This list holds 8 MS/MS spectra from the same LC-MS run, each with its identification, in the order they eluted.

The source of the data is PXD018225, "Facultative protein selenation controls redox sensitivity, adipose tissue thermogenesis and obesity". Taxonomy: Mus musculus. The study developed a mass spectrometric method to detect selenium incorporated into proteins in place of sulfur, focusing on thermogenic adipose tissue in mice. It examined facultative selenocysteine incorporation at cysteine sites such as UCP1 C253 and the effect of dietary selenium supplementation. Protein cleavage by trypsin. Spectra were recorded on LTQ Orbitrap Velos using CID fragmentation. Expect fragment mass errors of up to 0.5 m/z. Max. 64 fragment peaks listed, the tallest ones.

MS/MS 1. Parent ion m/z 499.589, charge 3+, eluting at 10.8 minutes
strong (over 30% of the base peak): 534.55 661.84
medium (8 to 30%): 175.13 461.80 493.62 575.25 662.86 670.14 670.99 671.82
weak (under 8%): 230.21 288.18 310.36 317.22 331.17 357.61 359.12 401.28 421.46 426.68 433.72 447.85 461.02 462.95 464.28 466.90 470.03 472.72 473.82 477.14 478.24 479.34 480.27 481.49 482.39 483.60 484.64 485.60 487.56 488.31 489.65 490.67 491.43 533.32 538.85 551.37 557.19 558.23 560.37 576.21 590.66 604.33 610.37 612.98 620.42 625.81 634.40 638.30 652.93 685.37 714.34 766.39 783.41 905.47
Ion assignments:
y1 175.13
y4 478.24
y5 575.25
y5++ 288.18
b2 464.28
b3 551.37
b4 638.30
b5 766.39
b6++ 461.80
b8++ 538.85
b9++ 604.33
b10++ 661.84
y6-NH3 714.34
b4-H2O 620.42
b6-NH3 905.47
precursor-H2O+++ 493.62
y5 iso1 576.21
Peptide matches: {"(tmt)-SFSSQRPGMDR": 0.99}
Modifications: a TMT 6/10/11-plex tag on the N-terminus
Matched intensity: 54%
Bonds covered: 9 of 10
Protein: Protein PRRC2A (Prrc2a, Q7TSC1)
Protein's organism: Mus musculus

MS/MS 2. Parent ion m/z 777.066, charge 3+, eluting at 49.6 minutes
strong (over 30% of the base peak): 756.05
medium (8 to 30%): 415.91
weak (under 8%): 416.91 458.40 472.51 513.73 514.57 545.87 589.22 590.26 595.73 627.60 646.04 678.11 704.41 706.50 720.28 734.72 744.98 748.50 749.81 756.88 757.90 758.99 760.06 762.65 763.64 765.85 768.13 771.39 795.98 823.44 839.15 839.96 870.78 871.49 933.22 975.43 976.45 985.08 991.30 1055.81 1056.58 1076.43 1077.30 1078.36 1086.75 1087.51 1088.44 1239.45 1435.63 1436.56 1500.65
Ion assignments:
y3 589.22
b4++ 415.91
b5++ 472.51
b6++ 545.87
b12++ 870.78
Peptide matches: {"(tmt)-K(tmt)GADIM(ox)YTGTLDC(nem)WR": 0.99}
Modifications: a TMT 6/10/11-plex tag on the N-terminus, a TMT 6/10/11-plex tag on K1, oxidation on M6 and N-ethylmaleimide on C13
Matched intensity: 12%
Bonds covered: 4 of 14
Protein: ADP/ATP translocase 1 (Slc25a4, P48962)
Protein's organism: Mus musculus

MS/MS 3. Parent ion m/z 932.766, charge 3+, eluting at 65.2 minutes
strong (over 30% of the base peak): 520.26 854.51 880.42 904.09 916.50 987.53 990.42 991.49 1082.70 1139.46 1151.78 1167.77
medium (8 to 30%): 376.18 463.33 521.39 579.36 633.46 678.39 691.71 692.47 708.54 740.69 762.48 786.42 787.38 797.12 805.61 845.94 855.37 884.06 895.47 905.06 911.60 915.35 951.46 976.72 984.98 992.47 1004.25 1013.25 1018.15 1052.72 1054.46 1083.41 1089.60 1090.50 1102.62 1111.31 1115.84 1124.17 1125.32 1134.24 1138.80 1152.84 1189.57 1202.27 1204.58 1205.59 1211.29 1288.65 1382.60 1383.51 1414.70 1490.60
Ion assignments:
y1 376.18
y2 463.33
y3 520.26
y4 633.46
y5 762.48
y6 990.42
y7 1089.60
y8 1204.58
y10 1414.70
y13++ 880.42
b9 1382.60
b9++ 691.71
b10++ 740.69
b11++ 797.12
b12++ 854.51
b13++ 904.09
b14++ 1018.15
b15++ 1082.70
b16++ 1139.46
b17++ 1167.77
b18++ 1211.29
y3 iso1 521.39
y6 iso1 991.49
y7 iso1 1090.50
y8 iso1 1205.59
b9 iso1 1383.51
Peptide matches: {"(tmt)-HTGC(nem)C(nem)GDNDPIDVC(nem)EIGSK(tmt)": 0.99}
Modifications: a TMT 6/10/11-plex tag on the N-terminus, N-ethylmaleimide on C4, N-ethylmaleimide on C5, N-ethylmaleimide on C14 and a TMT 6/10/11-plex tag on K19
Matched intensity: 54%
Bonds covered: 11 of 18
Protein: Inorganic pyrophosphatase (Ppa1, Q9D819)
Protein's organism: Mus musculus

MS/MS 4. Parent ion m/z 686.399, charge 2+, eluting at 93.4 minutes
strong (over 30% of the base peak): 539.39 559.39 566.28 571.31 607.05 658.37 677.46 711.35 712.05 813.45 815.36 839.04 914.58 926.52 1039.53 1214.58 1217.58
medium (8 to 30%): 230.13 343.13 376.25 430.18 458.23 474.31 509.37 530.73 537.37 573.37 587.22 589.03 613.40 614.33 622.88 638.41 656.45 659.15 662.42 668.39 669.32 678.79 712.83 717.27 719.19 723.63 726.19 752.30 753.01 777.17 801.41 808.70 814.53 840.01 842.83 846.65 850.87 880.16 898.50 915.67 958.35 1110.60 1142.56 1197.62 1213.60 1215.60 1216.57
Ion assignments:
y5 559.39
y7 801.41
y8 914.58
b1 458.23
b2 571.31
b4 813.45
b5 926.52
b6 1039.53
b7 1110.60
b8 1197.62
a1 430.18
a3 656.45
a5 898.50
precursor-H2O++ 677.46
b4 iso1 814.53
y8 iso1 915.67
Peptide matches: {"(tmt)-C(nem)LIEILASR": 0.99}
Modifications: a TMT 6/10/11-plex tag on the N-terminus and N-ethylmaleimide on C1
Matched intensity: 37%
Bonds covered: 7 of 8

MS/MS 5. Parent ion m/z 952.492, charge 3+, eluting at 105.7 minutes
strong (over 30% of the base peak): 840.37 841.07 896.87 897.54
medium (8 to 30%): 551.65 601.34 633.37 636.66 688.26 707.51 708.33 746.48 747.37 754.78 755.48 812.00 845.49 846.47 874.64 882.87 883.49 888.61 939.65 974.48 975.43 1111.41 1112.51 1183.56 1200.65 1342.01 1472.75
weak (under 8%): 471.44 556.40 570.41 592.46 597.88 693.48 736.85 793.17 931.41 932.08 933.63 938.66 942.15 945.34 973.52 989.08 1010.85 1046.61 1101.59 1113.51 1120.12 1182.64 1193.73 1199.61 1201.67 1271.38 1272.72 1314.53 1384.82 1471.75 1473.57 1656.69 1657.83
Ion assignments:
y7 974.48
y8++ 556.40
y12 1471.75
y13++ 793.17
y19++ 1112.51
b3 633.37
b5 845.49
b6 973.52
b7 1101.59
b8 1200.65
b10 1384.82
y5-NH3 601.34
b4 or y6 746.48
y7 iso1 975.43
b8 iso1 1201.67
Peptide matches: {"(tmt)-FQQLVQQVALGTMAHC(nem)QNLTDR": 0.99}
Modifications: a TMT 6/10/11-plex tag on the N-terminus and N-ethylmaleimide on C16
Matched intensity: 19%
Bonds covered: 9 of 21
Protein: Elongation factor Ts, mitochondrial (Tsfm, Q9CZR8)
Protein's organism: Mus musculus

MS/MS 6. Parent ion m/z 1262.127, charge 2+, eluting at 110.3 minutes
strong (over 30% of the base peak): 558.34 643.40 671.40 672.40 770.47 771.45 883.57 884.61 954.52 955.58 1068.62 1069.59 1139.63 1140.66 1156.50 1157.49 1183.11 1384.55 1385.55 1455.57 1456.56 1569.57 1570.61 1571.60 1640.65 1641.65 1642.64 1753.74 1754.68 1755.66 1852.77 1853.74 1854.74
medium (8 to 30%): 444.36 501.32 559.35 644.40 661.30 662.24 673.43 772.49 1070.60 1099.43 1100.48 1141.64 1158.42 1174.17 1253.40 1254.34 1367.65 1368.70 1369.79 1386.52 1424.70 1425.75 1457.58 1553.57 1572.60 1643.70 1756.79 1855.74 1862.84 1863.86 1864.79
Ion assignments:
y5 661.30
y8 1099.43
y9 1156.50
y10 1384.55
y11 1455.57
y12 1569.57
y13 1640.65
y14 1753.74
y15 1852.77
b2 444.36
b3 501.32
b4 558.34
b5 671.40
b6 770.47
b7 883.57
b8 954.52
b9 1068.62
b10 1139.63
b11 1367.65
b12 1424.70
b15 1862.84
a5 643.40
precursor-H2O++ 1253.40
b4 iso1 559.35
y5 iso1 662.24
b5 iso1 672.40
b6 iso1 771.45
b7 iso1 884.61
b8 iso1 955.58
y8 iso1 1100.48
b10 iso1 1140.66
y9 iso1 1157.49
b11 iso1 1368.70
b15 iso1 1863.86
Peptide matches: {"(tmt)-DVGGIVLANAC(nem)GPC(nem)IGQWDR": 0.99}
Modifications: a TMT 6/10/11-plex tag on the N-terminus, N-ethylmaleimide on C11 and N-ethylmaleimide on C14
Matched intensity: 58%
Bonds covered: 12 of 19
Protein: Aconitate hydratase, mitochondrial (Aco2, Q99KI0)
Protein's organism: Mus musculus

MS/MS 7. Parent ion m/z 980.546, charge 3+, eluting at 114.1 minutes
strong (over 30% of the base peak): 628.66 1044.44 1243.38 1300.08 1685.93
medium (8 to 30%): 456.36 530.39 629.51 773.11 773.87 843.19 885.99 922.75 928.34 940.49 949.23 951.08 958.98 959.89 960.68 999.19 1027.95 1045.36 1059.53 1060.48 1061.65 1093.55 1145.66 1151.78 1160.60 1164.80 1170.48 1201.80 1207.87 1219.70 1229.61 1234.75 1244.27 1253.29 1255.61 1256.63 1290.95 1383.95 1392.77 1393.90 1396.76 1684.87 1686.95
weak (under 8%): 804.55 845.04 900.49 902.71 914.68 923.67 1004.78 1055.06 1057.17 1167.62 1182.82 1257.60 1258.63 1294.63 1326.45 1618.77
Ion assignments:
y7 1059.53
y7++ 530.39
y9 1255.61
y9++ 628.66
y12++ 773.11
y17++ 1060.48
y19++ 1145.66
b2 456.36
b8 1004.78
b9 1167.62
b14 1684.87
b14++ 843.19
y9 iso1 1256.63
Peptide matches: {"(tmt)-ILPPGLLAYLDSSDPVPEK(tmt)DADR": 0.90}
Modifications: a TMT 6/10/11-plex tag on the N-terminus and a TMT 6/10/11-plex tag on K19
Matched intensity: 28%
Bonds covered: 8 of 22
Protein: DnaJ heat shock protein family (Hsp40) member C13 (Dnajc13, D4AFX7)
Protein's organism: Mus musculus

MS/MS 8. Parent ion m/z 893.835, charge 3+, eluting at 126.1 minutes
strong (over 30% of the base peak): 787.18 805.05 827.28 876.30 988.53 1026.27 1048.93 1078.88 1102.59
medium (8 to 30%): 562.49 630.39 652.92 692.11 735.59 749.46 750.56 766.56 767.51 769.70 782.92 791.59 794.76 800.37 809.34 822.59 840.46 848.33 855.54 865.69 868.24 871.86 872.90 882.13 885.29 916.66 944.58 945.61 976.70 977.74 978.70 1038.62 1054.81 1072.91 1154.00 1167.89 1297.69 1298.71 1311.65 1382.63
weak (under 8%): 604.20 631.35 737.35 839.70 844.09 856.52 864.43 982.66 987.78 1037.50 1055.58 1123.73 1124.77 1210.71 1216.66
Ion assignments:
y8 630.39
y10 800.37
y12 944.58
y18 1382.63
y18++ 692.11
y19++ 735.59
b6 766.56
b8 976.70
b9 1123.73
b10 1210.71
b11 1297.69
b25++ 1167.89
b11 iso1 1298.71
Peptide matches: {"(tmt)-PVGGLLPLFSSPGGGGLGSGLGGGLGGGR": 0.90}
Modifications: a TMT 6/10/11-plex tag on the N-terminus
Matched intensity: 13%
Bonds covered: 9 of 28